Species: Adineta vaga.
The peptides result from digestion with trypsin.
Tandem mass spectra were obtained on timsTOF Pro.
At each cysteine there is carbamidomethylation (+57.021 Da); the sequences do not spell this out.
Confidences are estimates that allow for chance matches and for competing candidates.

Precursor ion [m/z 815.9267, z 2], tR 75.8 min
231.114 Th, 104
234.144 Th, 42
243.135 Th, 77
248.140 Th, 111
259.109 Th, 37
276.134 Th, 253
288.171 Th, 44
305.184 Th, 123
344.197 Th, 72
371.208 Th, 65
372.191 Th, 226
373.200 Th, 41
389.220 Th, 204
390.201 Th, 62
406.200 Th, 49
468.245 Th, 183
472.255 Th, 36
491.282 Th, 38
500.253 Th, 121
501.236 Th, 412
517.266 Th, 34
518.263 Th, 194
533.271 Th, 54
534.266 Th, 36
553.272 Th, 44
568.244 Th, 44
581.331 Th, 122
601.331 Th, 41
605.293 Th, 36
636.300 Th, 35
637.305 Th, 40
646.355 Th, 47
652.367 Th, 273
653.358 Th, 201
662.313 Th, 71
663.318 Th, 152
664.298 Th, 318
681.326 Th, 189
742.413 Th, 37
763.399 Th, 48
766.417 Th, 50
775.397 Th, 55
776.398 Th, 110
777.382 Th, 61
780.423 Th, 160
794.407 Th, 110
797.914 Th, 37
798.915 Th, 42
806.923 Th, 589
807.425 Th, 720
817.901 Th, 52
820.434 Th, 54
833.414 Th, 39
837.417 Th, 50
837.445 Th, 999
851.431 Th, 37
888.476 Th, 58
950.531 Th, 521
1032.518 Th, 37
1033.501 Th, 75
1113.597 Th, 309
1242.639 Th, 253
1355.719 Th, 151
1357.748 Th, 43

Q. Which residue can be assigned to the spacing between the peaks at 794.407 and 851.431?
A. Taking the difference yields 57.024, in agreement with glycine (G), residue mass 57.021.

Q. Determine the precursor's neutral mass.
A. M = (m/z − 1.00728) × 2 = 1629.839 Da.

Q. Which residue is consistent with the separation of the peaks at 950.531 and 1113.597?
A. It works out to 163.066, which fits tyrosine (Y) (residue mass 163.063).

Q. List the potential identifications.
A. QFIEYLGQALYASK
Reliability: 99%

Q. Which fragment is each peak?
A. 234.14 y(2)+, 305.18 y(3)+, 468.25 y(4)+, 581.33 y(5)+, 652.37 y(6)+, 780.42 y(7)+, 837.45 y(8)+, 950.53 y(9)+, 1113.60 y(10)+, 1242.64 y(11)+, 1355.72 y(12)+, 276.13 b(2)+, 389.22 b(3)+, 518.26 b(4)+, 681.33 b(5)+, 794.41 b(6)+, 851.43 b(7)+, 763.40 y(7)-NH3+, 259.11 b(2)-NH3+, 371.21 b(3)-H2O+, 372.19 b(3)-NH3+, 500.25 b(4)-H2O+, 501.24 b(4)-NH3+, 663.32 b(5)-H2O+, 664.30 b(5)-NH3+, 776.40 b(6)-H2O+, 777.38 b(6)-NH3+, 833.41 b(7)-H2O+, 1032.52 b(9)-H2O+, 1033.50 b(9)-NH3+, 248.14 a(2)+, 766.42 a(6)+, 806.92 parent-H2O++, 807.43 parent-NH3++, 243.14 internal IE, 390.20 internal FIE, 406.20 internal IEY

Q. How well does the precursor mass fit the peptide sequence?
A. Compared with the calculated m/z (815.9274), the error amounts to -0.9 ppm.

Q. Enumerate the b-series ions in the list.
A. b2, b3, b4, b5, b6 and b7.

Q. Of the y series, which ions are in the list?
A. y2, y3, y4, y5, y6, y7, y8, y9, y10, y11 and y12.

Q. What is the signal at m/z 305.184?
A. Peak at m/z 305.184, assigned y(3)+: the last 3 residues (ASK), charge 1+.